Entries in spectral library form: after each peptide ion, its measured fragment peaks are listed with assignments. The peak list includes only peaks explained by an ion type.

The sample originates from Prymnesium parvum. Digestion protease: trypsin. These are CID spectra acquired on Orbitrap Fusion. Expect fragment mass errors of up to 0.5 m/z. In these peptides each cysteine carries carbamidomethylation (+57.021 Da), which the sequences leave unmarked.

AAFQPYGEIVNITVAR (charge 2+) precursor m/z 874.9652
418.20[0.182] = b(4)
446.35[0.166] = y(4)
666.35[0.083] = y(12) 2+
673.38[0.134] = y(6)
678.21[0.054] = b(6)
721.42[0.050] = y(13)-H2O 2+
730.42[0.063] = y(13) 2+
772.43[0.198] = y(7)
803.96[0.073] = y(14) 2+
864.36[0.125] = b(8)
885.57[0.124] = y(8)
977.51[0.071] = b(9)
1014.62[0.079] = y(9)
1071.56[0.107] = y(10)
1076.50[0.057] = b(10)
1303.72[0.087] = b(12)
1331.82[1.000] = y(12)
1332.76[0.499] = y(12) M+1
P(correct): 0.99